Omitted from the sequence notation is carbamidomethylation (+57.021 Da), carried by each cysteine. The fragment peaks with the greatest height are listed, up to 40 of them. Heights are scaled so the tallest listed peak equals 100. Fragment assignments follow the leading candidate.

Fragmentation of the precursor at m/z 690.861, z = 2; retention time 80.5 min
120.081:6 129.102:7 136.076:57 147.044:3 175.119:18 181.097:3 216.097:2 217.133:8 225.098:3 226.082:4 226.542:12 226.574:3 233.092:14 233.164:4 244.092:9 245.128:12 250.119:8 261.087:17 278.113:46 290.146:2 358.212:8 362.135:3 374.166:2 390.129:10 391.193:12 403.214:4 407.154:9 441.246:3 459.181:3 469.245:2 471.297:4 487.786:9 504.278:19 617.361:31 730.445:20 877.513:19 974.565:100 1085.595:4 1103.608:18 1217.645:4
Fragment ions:
mz,ion
175.119,y1
290.146,y2
391.193,y3
504.278,y4
617.361,y5
730.445,y6
877.513,y7
974.565,y8
487.786,y8^2
1103.608,y9
1217.645,y10
278.113,b2
407.154,b3
374.166,y3-NH3
1085.595,y9-H2O
261.087,b2-NH3
390.129,b3-NH3
250.119,a2
216.097,int. NE-CO
217.133,int. PF-CO
226.082,int. NE-H2O
244.092,int. NE
245.128,int. PF
358.212,int. PFI
471.297,int. PFIL
120.081,Imm-F
136.076,Imm-Y
Rank 1: YNEPFILITDR [99%]
Modified residues: none
Elemental formula: C64H97N15O19
Calculated monoisotopic mass: 1379.7085 Da
Matched intensity: 88%
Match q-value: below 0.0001
From protein: Chaperonin GroEL (groEL, H9U9J6)
Position in protein: 213-223
Protein's organism: Fervidobacterium pennivorans
Neutral mass: 1379.707 Da
Specificity: one end was not made by the enzyme
Order not fixed by the main ion series: none

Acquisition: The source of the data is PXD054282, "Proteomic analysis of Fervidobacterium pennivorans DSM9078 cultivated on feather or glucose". Sample source (organism): Fervidobacterium pennivorans DSM 9078. Recorded for this sample: strain: DSM 9078; genome: CP003260. Proteins were digested with trypsin. Data acquired on Orbitrap Exploris 480.